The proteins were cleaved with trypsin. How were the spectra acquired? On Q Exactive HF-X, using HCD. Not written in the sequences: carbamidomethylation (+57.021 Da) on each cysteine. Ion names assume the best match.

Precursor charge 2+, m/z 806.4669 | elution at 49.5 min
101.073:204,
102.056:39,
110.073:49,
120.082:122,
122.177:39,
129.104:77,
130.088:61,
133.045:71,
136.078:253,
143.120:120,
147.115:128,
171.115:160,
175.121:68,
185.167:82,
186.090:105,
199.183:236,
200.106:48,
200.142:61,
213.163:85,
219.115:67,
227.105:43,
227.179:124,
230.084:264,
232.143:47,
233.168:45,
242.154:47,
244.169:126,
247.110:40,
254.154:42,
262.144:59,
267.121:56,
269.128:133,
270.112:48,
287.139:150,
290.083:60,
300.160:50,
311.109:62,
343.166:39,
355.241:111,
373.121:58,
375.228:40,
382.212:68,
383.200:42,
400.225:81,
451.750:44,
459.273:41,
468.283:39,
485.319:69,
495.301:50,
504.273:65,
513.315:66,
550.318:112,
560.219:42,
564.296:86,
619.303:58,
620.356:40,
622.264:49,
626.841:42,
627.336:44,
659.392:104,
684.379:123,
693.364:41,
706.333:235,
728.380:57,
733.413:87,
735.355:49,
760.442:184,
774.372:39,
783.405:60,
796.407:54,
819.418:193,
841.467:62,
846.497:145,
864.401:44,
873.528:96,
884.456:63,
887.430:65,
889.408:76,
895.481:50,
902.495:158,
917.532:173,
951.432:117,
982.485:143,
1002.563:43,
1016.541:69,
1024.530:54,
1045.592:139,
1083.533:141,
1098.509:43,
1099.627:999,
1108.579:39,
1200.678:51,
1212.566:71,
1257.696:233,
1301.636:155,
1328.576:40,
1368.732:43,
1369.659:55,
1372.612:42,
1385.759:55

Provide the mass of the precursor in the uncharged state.
In daltons, 1610.919, from (m/z − 1.00728) × 2.

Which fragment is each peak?
175.121: y1 | 659.392: y6 | 760.442: y7 | 873.528: y8 | 1002.563: y9 | 1099.627: y10 | 550.318: y10++ | 1200.678: y11 | 1257.696: y12 | 1385.759: y13 | 227.179: b2 | 355.241: b3 | 513.315: b5 | 1368.732: y13-NH3 | 684.379: y13-H2O++ | 495.301: b5-H2O | 199.183: a2 | 485.319: a5 | 269.128: int QGT-H2O | 287.139: int QGT | 400.225: int IQGT | 101.073: immonium Q | 102.056: immonium E

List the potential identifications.
LIQGTPEITGTLNVR
Estimated confidence: 99%